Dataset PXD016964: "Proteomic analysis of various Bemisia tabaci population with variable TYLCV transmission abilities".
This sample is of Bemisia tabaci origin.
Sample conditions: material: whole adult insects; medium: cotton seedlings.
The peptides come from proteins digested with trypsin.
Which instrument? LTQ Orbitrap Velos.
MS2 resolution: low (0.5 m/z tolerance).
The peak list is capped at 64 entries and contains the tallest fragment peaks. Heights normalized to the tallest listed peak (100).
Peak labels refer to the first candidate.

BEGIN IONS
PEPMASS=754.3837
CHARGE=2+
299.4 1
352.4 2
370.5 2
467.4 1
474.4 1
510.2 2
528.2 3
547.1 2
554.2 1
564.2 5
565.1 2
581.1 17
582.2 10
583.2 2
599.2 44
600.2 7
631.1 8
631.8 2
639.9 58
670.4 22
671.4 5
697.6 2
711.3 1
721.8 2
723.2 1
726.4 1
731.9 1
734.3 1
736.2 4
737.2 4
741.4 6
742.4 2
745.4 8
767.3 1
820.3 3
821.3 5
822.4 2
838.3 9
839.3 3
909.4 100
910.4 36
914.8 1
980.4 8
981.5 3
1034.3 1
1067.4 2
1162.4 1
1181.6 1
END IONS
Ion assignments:
y9	909.4
y13 2+	639.9
b6	599.2
y9 M+1	910.4
y6	670.4
b6-H2O	581.1
b9	838.3
precursor-H2O 2+	745.4
y10	980.4
b6 M+1	600.2
y7	741.4
y6 M+1	671.4
b9-NH3	821.3
b9-H2O	820.3
b9 M+1	839.3
b5	528.2
y10 M+1	981.5
y11	1067.4
y7 M+1	742.4
b5-H2O	510.2
b9-NH3 M+1	822.4
Sequence: NDPNSAPAAPVQQAK [confident]
Formula: C63H102N20O23 | Theoretical neutral mass: 1506.7427 Da | Mass error: +6.7 ppm | Backbone bonds with an ion: 6 of 14 | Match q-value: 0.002 | Source protein: Cuticular protein (BEMITA_LOCUS6404, A0A9P0A697) | Protein's organism: Bemisia tabaci | Measured neutral mass: 1506.753 Da | Order taken from the database: N1-D2, P3-N4, P7-A8, P10-K15